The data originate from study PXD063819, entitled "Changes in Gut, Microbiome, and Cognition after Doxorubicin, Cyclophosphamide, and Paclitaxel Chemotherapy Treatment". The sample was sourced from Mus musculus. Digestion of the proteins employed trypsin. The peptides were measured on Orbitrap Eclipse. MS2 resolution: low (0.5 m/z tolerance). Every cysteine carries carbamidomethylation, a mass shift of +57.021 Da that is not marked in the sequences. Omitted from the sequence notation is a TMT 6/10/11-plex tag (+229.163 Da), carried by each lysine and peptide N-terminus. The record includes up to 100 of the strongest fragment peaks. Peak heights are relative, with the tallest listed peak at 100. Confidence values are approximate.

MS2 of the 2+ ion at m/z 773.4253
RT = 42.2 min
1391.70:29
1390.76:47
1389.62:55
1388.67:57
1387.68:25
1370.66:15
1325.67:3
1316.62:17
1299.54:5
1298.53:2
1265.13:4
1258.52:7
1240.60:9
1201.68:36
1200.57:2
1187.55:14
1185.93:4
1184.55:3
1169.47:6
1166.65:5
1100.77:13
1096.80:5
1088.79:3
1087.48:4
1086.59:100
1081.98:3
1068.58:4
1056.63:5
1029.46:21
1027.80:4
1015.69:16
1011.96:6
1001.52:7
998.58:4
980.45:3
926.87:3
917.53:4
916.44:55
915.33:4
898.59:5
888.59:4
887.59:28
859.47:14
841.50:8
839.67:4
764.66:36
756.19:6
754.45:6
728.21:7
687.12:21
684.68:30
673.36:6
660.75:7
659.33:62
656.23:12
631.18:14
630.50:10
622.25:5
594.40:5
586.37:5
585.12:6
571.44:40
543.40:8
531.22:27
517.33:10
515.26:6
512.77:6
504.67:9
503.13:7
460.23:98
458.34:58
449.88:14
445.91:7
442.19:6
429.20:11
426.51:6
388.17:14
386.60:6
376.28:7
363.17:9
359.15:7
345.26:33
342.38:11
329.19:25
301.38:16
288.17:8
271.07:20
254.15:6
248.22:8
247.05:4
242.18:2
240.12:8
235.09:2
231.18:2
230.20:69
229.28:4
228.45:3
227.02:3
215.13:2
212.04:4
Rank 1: DDAQLSGLASALR
Confidence in the match: 99%
Modifications: only the fixed ones | Elemental formula: C62[13C]4H113N18[15N]O23 | Calculated monoisotopic mass: 1544.8361 Da | Bonds covered: 9 of 12 | From protein: Cell cycle control protein 50B (Tmem30b, Q8BHG3) | Protein positions: 129-141 | Stretches of unproven order: L5-S6, A9-S10, L12-R13
Fragment annotation: 1086.59 (y11), 460.23 (b2), 659.33 (b4), 916.44 (b7), 1201.68 (y12), 764.66 (p-H2O 2+), 345.26 (b1), 887.59 (y9), 531.22 (b3), 1029.46 (b8), 1015.69 (y10), 859.47 (b6), 1187.55 (b10), 429.20 (y4-NH3), 517.33 (y5), 630.50 (y6), 1240.60 (b11-H2O), 841.50 (b6-H2O), 288.17 (y2), 1001.52 (a8), 1258.52 (b11), 359.15 (y3), 754.45 (b5-H2O), 442.19 (b2-H2O), 1068.58 (y11-H2O), 998.58 (y10-NH3), 888.59 (y9 iso1), 1087.48 (y11 iso1), 917.53 (b7 iso1), 1184.55 (y12-NH3)